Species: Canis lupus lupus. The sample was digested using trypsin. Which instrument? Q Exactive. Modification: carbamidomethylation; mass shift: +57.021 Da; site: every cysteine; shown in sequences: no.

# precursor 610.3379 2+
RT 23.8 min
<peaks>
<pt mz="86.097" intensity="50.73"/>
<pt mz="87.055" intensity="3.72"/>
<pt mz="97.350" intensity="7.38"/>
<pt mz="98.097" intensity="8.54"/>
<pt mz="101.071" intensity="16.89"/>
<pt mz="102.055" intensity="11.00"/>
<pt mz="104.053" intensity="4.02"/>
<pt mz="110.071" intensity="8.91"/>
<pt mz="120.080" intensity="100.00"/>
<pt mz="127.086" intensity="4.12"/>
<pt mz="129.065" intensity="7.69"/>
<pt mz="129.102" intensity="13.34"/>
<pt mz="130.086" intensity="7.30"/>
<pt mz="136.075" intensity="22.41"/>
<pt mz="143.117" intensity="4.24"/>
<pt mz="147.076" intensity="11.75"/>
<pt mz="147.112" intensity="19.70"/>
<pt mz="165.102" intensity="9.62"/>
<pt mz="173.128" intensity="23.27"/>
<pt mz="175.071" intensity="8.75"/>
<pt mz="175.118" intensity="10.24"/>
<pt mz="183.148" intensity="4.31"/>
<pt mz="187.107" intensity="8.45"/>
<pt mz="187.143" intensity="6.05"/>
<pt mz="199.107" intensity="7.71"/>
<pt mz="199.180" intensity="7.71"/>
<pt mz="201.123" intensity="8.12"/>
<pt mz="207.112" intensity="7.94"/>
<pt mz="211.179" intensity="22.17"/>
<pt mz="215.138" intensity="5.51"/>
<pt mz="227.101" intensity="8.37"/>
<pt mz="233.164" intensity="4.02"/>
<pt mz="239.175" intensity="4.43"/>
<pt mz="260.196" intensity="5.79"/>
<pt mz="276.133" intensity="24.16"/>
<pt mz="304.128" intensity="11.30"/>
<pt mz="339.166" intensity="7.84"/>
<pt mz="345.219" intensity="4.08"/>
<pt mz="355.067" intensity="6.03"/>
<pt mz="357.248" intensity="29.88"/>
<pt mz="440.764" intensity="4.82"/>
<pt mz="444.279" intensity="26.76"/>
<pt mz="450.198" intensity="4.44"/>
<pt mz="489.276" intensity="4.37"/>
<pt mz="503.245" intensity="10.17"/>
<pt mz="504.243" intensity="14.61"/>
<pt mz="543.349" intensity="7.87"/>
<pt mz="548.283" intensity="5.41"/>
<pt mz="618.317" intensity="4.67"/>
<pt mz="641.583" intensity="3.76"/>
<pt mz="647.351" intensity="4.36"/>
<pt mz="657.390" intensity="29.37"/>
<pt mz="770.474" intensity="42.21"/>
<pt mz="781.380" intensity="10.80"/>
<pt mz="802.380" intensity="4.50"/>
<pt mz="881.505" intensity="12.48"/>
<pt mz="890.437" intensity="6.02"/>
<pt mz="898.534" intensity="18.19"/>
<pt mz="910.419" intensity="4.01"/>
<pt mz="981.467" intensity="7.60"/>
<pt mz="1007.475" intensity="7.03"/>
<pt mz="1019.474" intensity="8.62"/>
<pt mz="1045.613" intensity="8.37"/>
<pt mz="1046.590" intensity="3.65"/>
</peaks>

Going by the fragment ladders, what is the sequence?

The precursor ion at m/z 610.3379 carries charge 2+, so its neutral mass is 1218.661 Da.

Reading from the C-terminal end, the y series starts at water plus a proton (19.018):
y1 147.112: +128.094 = K
y2 260.196: +113.084 = L/I
y3 357.248: +97.052 = P
y4 444.279: +87.031 = S
y5 543.349: +99.070 = V
y6 657.390: +114.041 = N
y7 770.474: +113.084 = L/I
y8 898.534: +128.060 = Q
Step from the final y ion to the whole peptide (MH+): 321.13 = a gap, left open

b series, reading in from the N-terminus, initial value a proton (1.007):
b2 175.071: +174.064 = a gap consistent with S + S
b4 450.198: +275.127 = a mass that would fit F + Q, or K + M(+15.99)

Given the precursor mass, the b ion at 175.071 and the y ion at 898.534 break bonds that are 147.07 apart: F

These singly charged ions give only part of the sequence: (174.064 Da)FQLNVSPLK. L = Leu or Ile.

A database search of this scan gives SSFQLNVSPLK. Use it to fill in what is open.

174.064 = SS (calculated 174.064)
Calculated mass 1218.661 Da; observed 1218.661 Da.

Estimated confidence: secure, 99%
Matched peaks:
ion	m/z
immonium L/I	86.097
immonium N	87.055
immonium Q	101.071
immonium F	120.080
y1-H2O	129.102
y1-NH3	130.086
a2	147.076
y1	147.112
b2	175.071
int VS	187.107
y2	260.196
int FQ	276.133
b3-H2O	304.128
y3	357.248
y8-H2O^2	440.764
y4	444.279
b4	450.198
y5	543.349
y6	657.390
y7	770.474
y8-NH3	881.505
y8	898.534